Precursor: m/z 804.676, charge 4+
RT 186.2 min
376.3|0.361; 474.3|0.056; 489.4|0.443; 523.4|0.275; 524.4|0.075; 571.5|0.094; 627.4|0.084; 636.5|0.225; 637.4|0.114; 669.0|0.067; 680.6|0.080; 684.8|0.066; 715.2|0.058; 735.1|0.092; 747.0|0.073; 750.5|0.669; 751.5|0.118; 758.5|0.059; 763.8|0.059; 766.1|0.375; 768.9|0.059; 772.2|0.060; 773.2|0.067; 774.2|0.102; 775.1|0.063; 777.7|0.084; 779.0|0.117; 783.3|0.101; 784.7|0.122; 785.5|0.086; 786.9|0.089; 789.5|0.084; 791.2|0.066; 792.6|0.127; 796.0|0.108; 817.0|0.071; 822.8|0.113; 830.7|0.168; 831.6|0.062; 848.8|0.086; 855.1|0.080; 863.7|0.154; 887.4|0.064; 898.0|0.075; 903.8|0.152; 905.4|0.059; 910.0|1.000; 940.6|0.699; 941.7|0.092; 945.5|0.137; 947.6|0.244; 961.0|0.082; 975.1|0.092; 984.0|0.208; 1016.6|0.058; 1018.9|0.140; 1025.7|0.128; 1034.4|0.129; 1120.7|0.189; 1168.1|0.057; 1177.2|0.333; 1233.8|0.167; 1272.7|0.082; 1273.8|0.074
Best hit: [TMT6plex]-IEPELDGSAQVTSHDASTN[Deamidated]GLINFIK[TMT6plex] - probable
Modified residues: a TMT 6/10/11-plex tag on the N-terminus, deamidation on N19 and a TMT 6/10/11-plex tag on K26
Molecular formula: C135[13C]8H229N33[15N]2O48
Protein's organism: Homo sapiens
Neutral mass: 3214.675 Da
Interpreted peaks:
ion	m/z
y1	376.3
y2	489.4
y3	636.5
y4	750.5
y5	863.7
y10++	669.0
y13++	830.7
b9++	571.5
b13++	779.0
b16++	940.6
b17++	984.0
b18++	1034.4
b20++	1120.7
b21++	1177.2
b22++	1233.8
b17-H2O++	975.1
b18-H2O++	1025.7
y3 13C	637.4
y4 13C	751.5

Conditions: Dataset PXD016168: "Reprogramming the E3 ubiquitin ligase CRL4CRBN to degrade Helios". Sample organism: Homo sapiens. The sample: run type: fraction series; strain: Jurkat; material: cells; health: T-cell acute lymphoblastic leukemia cell line; time: 4 hours; tmt channels: vehicle (DMSO) x3, ALV1 1 µM, ALV2 1 µM; fraction: 24. Peptides were generated by digestion with trypsin. MS2 spectra: CID, acquired on Orbitrap Fusion Lumos. The fragment scans are low resolution (about ±0.5 m/z).